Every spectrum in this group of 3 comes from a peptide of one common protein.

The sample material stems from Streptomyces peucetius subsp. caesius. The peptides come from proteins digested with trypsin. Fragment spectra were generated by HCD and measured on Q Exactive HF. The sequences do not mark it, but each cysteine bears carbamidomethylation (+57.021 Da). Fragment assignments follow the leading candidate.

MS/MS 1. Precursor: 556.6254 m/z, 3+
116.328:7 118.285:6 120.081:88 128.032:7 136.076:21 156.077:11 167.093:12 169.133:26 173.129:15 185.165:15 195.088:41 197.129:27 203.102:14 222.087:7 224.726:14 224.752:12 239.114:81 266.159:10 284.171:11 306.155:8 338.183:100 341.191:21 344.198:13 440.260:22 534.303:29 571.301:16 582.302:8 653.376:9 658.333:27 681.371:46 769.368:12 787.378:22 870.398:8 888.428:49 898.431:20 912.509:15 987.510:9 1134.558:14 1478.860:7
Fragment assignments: 284.171: y2, 341.191: y3, 440.260: y4, 571.301: y5, 658.333: y6, 787.378: y7, 888.428: y8, 1134.558: y10, 239.114: b2, 338.183: b3, 534.303: b5, 681.371: b6, 266.159: y2-H2O, 769.368: y7-H2O, 653.376: a6, 167.093: int GH-CO, 169.133: int VP-CO, 195.088: int GH, 197.129: int VP, 344.198: int PVF, 120.081: F immonium
Suggested sequence: THVPVFVTESMVGHK
Probability correct: 0.99

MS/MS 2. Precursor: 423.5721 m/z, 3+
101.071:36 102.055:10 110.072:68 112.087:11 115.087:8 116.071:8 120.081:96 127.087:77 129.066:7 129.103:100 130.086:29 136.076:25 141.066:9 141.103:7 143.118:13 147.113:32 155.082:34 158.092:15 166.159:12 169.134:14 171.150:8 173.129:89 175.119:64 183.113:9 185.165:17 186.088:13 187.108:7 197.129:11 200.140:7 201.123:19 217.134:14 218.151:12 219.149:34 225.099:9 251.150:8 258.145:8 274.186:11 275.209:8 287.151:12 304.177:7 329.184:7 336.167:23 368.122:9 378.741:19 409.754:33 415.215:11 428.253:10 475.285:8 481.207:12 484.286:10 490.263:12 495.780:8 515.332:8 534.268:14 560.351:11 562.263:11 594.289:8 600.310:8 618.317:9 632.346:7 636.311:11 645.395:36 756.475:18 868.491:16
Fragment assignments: 147.113: y1, 275.209: y2, 868.491: y7, 484.286: y8^2+, 155.082: b2, 129.103: y1-H2O, 130.086: y1-NH3, 127.087: a2, 368.122: int DDH, 481.207: int DDHL, 110.072: H immonium, 120.081: F immonium
Suggested sequence: GPFVDDHLIKK
Probability correct: 0.99

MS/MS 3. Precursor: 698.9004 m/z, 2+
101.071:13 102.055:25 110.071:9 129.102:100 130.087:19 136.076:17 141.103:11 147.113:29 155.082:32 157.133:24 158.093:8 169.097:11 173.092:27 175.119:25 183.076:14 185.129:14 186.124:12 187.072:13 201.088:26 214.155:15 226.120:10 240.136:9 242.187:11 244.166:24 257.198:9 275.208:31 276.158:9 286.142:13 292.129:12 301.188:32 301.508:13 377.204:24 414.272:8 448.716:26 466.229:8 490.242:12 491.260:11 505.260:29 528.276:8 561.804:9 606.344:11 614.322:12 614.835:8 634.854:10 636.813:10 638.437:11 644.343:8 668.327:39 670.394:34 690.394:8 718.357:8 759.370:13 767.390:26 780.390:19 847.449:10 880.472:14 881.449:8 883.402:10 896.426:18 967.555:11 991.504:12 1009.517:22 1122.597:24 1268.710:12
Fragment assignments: 147.113: y1, 275.208: y2, 638.437: y5, 967.555: y8, 606.344: y10^2+, 1268.710: y11, 634.854: y11^2+, 186.124: b2, 644.343: b6, 759.370: b7, 896.426: b8, 448.716: b8^2+, 1009.517: b9, 505.260: b9^2+, 1122.597: b10, 561.804: b10^2+, 129.102: y1-H2O, 130.087: y1-NH3, 257.198: y2-H2O, 169.097: b2-NH3, 991.504: b9-H2O, 690.394: parent-NH3^2+, 110.071: H immonium
Suggested sequence: KGPFVDDHLIKK
Probability correct: 0.99

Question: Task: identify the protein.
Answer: Small ribosomal subunit protein uS19 (rpsS, A0ABY6IAB1).

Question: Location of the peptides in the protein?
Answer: KGPFVDDHLIKK (7-18), GPFVDDHLIKK (8-18), THVPVFVTESMVGHK (56-70).

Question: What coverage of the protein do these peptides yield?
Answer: Coverage: 27 of 93 residues, 29%.